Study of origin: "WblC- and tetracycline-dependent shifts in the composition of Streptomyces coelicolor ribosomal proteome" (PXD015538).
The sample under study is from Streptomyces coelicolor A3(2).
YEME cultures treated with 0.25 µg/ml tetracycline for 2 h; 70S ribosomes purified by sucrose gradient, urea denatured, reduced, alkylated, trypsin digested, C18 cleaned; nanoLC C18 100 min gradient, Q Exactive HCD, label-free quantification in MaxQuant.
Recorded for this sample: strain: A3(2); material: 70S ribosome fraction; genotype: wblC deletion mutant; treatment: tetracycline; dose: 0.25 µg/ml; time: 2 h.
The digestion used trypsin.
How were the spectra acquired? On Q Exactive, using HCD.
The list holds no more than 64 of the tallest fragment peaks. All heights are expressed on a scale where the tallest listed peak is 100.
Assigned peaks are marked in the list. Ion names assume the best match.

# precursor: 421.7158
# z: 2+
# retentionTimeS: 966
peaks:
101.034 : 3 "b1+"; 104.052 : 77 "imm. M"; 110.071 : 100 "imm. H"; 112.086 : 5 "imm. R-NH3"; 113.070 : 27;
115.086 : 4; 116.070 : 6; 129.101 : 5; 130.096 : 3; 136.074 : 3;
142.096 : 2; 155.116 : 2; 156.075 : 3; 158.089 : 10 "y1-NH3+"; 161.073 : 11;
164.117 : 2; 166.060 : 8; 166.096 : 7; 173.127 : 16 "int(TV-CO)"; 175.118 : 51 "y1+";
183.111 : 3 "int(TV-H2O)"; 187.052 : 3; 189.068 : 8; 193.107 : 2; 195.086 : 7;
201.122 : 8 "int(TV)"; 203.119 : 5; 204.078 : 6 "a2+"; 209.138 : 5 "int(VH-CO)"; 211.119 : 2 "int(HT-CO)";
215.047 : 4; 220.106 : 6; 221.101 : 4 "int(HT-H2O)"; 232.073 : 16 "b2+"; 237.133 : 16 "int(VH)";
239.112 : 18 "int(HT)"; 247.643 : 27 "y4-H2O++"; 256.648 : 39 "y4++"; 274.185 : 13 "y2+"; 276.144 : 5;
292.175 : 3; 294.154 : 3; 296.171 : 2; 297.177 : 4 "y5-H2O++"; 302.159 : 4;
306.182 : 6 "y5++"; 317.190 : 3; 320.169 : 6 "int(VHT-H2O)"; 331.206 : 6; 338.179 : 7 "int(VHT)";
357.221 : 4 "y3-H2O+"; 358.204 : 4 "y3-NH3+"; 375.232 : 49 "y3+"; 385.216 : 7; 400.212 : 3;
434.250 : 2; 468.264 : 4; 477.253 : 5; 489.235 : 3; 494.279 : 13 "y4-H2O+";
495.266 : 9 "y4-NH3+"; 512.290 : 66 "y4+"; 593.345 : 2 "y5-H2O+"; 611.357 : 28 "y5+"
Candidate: [Carbamyl]-GMVHTVR [85%]
PTMs: carbamylation on the N-terminus
Monoisotopic mass: 841.4229 Da
Matched intensity: 79%
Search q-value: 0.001
Source protein: Large ribosomal subunit protein uL30 (rpmD, P46789)
Organism: Streptomyces coelicolor
Precursor neutral mass: 841.417 Da